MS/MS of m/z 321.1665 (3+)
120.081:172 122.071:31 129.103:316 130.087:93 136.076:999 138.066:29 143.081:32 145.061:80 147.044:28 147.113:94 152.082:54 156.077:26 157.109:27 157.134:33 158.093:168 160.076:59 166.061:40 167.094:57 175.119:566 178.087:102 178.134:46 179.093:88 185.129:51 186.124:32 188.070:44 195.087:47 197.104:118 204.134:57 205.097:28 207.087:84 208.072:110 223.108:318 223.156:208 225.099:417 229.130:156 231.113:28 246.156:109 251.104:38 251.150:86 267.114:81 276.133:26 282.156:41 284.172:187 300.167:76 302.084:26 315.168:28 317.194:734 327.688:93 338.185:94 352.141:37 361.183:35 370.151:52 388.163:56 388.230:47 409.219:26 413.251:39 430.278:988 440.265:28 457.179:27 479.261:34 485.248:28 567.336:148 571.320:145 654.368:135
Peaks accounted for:
175.119	y1 +R
246.156	y2 +A
317.194	y3 +A
430.278	y4 +I
567.336	y5 +H
284.172	y5^2+
654.368	y6 +S
327.688	y6^2+
409.219	y7^2+ +Y
145.061	b2 +GS
157.109	y1-H2O
158.093	y1-NH3
229.130	y2-NH3
300.167	y3-NH3
413.251	y4-NH3
143.081	internal AA
157.134	internal IA-CO
185.129	internal IA
197.104	internal SH-CO
207.087	internal SH-H2O
223.108	internal SY-CO
223.156	internal HI-CO
225.099	internal SH
251.104	internal SY
251.150	internal HI
338.185	internal SHI
370.151	internal YSH-H2O
388.163	internal YSH
136.076	imm Y
Top hit: GSYSHIAAR (confident)
Monoisotopic mass: 960.4777 Da | Explained intensity: 74% | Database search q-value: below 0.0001 | Source protein: Bifunctional chorismate mutase/prephenate dehydratase (pheA, B4EUX1) | Organism: Proteus mirabilis | Measured neutral mass: 960.478 Da

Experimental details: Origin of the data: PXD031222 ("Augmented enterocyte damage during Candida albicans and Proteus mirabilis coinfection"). The study covers Candida albicans and Proteus mirabilis HI4320. For digestion, trypsin was used. Recorded on Q Exactive HF.